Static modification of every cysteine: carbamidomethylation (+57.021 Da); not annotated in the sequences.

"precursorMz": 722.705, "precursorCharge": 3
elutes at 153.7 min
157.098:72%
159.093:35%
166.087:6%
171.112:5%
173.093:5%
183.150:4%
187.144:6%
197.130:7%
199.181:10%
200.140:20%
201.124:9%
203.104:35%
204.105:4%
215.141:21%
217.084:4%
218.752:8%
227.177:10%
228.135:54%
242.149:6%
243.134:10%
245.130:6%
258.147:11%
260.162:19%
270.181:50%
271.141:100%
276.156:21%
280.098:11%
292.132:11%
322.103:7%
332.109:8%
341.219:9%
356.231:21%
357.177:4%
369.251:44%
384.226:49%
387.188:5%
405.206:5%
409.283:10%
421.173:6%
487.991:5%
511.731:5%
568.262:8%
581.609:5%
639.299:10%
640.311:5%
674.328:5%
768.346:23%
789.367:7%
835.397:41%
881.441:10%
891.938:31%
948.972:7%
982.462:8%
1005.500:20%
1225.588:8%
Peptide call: [+43.0058]-INLLSEDLDKTLEAYEEK
Posterior probability: 0.90
Calculated monoisotopic mass: 2165.0740 Da
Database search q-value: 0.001
Protein: Tropomyosin (NEMVEDRAFT_v1g109978, A7S9G3)
Location: 50-67
Taxon: Nematostella vectensis
Observed mass: 2165.093 Da
Stretches of unproven order: S5-L8, D9-T11, E17-K18
Fragment assignments: b1 at 157.098 | int TL-CO at 187.144 | int TL-H2O at 197.130 | int LL-CO at 199.181 | int NL-CO at 200.140 | int LS at 201.124 | y3^2+ at 203.104 | int TL at 215.141 | int SE at 217.084 | int LL at 227.177 | int NL at 228.135 | int LE at 243.134 | y2-H2O at 258.147 | b2 at 271.141 | y2 at 276.156 | int SED at 332.109 | int NLL at 341.219 | a3 at 356.231 | b3 at 384.226 | y3-H2O at 387.188 | y4 at 568.262 | y5 at 639.299 | y6 at 768.346 | y14^2+ at 835.397 | y7 at 881.441 | y15^2+ at 891.938 | y17^2+ at 1005.500 | y10 at 1225.588

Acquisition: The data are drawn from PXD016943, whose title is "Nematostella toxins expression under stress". Sample organism: Nematostella vectensis. Sample conditions: material: whole polyps (3 females pooled); strain: North Carolina population; treatment: control (20 °C, normal conditions). Cleavage enzyme: trypsin. Mass spectrometer Q Exactive, fragmentation HCD.